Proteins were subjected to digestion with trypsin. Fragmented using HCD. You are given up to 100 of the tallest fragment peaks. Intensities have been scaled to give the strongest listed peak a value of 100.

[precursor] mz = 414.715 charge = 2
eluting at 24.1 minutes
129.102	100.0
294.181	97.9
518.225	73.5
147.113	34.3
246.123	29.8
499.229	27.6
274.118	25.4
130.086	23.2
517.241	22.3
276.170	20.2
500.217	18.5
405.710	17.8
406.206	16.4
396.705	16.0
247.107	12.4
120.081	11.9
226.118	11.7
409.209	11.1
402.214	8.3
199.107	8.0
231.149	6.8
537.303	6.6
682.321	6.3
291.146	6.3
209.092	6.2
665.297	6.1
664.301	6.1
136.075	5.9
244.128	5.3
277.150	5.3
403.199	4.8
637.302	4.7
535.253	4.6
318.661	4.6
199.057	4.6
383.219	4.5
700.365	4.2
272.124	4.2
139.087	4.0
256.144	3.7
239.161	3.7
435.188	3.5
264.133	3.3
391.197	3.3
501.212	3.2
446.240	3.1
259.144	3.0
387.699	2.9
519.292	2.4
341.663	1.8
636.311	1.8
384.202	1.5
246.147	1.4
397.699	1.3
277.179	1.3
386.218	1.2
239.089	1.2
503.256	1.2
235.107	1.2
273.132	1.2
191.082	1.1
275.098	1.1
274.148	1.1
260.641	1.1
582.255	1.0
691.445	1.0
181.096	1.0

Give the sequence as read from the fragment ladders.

Precursor record: m/z 414.715 | charge 2+ | neutral mass 827.415 Da.

From the C-terminus, the y series, with water plus one proton (19.018) as its origin:
y1 147.113: +128.095 = K
y2 294.181: +147.068 = F
y3 409.209: +115.028 = D
y4 537.303: +128.094 = K
y5 700.365: +163.062 = Y
Final y -> MH+: 128.06 = Q

The b-ion series, read from the N-terminus, with a start of 1.007 (one proton):
b 535.253: +534.246 = a stretch of undetermined residues
b 682.321: +147.068 = F
From the last b ion up to MH+ less water: 128.09 = K

QYKDFK is the matched peptide, and its calculated mass is 827.418 Da.

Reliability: secure
Ion assignments:
y1: 147.113
y2: 294.181
y3: 409.209
y4: 537.303
y5: 700.365
b4: 535.253
b5: 682.321
b5++: 341.663
y1-H2O: 129.102
y1-NH3: 130.086
y2-H2O: 276.170
y3-H2O: 391.197
y4-H2O: 519.292
y4-NH3++: 260.641
b2-H2O: 274.118
b3-H2O: 402.214
b3-NH3: 403.199
b4-H2O: 517.241
b4-NH3: 518.225
b5-NH3: 665.297
a2: 264.133
precursor-H2O++: 405.710
precursor-NH3++: 406.206
internal-KD: 244.128
F immonium: 120.081
Y immonium: 136.075